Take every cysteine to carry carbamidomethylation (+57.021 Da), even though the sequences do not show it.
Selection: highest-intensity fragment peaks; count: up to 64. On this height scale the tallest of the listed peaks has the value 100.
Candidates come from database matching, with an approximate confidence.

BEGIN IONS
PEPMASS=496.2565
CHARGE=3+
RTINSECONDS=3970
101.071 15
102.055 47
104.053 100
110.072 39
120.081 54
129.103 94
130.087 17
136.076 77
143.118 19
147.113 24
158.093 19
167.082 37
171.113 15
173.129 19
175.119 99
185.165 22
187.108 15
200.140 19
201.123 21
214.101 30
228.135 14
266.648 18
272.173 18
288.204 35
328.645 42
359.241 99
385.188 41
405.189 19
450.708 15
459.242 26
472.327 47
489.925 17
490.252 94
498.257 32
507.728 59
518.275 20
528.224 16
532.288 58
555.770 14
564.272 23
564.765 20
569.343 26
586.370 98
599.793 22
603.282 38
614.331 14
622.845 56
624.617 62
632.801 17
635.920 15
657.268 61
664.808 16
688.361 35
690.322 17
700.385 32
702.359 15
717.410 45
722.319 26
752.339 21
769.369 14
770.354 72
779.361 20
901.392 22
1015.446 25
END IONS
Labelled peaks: 104.053 is immonium M | 175.119 is y1 | 359.241 is y3 | 586.370 is y5 | 490.252 is parent-18^3 | 770.354 is b6 | 657.268 is b5 | 622.845 is y10^2 | 102.055 is immonium E | 472.327 is y4 | 717.410 is y6 | 288.204 is y2 | 688.361 is y11^2 | 700.385 is y6-17 | 569.343 is y5-17 | 1015.446 is b8 | 901.392 is b7 | 752.339 is b6-18 | 564.765 is b9^2 | 158.093 is y1-17 | 200.140 is internal NL-28 | 528.224 is b4 | 101.071 is immonium Q | 228.135 is internal NL | 614.331 is y10-17^2
Rank 1: (pyro)-QMERELMNLAIR, secure
Formula: C62H107N19O19S2; Error: +3.0 ppm; Matched intensity: 50%; Cleavages seen: 10 of 11; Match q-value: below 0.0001; Neutral mass: 1485.748 Da; Residues the ladder does not order: E3-R4

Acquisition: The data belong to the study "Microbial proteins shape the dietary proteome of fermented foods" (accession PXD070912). Recorded for this sample: material: tempeh; extract: SDS lysate, S-Trap tryptic peptides. Peptides were produced with trypsin as the protease. Acquisition: HCD on Orbitrap Exploris 480.